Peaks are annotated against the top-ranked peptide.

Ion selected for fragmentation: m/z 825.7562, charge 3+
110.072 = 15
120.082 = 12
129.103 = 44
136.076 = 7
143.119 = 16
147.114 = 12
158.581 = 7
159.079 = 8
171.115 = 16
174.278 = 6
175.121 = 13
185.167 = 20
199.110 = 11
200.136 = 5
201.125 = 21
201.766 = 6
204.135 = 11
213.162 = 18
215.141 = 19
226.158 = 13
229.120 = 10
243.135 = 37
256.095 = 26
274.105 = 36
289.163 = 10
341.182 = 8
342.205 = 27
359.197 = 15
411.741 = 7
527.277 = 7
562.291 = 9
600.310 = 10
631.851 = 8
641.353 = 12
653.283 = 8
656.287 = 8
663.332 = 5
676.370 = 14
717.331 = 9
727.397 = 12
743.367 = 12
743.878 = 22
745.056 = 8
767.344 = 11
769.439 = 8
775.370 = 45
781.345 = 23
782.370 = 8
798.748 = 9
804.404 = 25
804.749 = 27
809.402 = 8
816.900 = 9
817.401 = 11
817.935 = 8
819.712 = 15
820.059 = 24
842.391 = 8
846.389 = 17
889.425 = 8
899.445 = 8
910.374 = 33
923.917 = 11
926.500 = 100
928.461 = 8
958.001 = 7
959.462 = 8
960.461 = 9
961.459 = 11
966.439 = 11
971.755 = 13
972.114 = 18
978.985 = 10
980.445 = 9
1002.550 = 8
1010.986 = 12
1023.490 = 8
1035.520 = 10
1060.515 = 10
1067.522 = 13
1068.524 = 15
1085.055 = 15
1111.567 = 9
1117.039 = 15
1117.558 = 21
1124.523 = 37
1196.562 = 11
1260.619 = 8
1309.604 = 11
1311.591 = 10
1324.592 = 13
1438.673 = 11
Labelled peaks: 175.121 = y1 +R, 653.283 = y5, 781.345 = y6 +Q, 910.374 = y7 +E, 1124.523 = y9 +TL, 1324.592 = y11 +EA, 775.370 = y13(2+) +PK, 1010.986 = y17(2+), 1067.522 = y18(2+) +L, 1117.039 = y19(2+) +V, 243.135 = b2 +IE, 342.205 = b3 +V, 926.500 = b8, 676.370 = b12(2+), 959.462 = y8-64, 1060.515 = y9-64, 966.439 = y16-18(2+), 978.985 = y17-64(2+), 1035.520 = y18-64(2+), 1085.055 = y19-64(2+), 631.851 = b11-18(2+), 215.141 = a2, 820.059 = precursor-17(3+), 341.182 = internal DPK, 960.461 = y8-64 isotope
Peptide: IEVLAERDPKEATLEQEAM(ox)MR 50%; or IEVLAERDPKEATLEQEAMM(ox)R 35%
Protein: Lon protease (lon, A0A4P6HPL7)

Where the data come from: Experimental condition: material: cells; genotype: wild type; treatment: electron donor: methanol; dose: 20 mM; medium: sulfate basal medium with cobalt and vitamin B12; time: mid-exponential phase. Protein digestion was performed with trypsin. The fragmentation method was HCD, and the measurements were made on Orbitrap Exploris 480.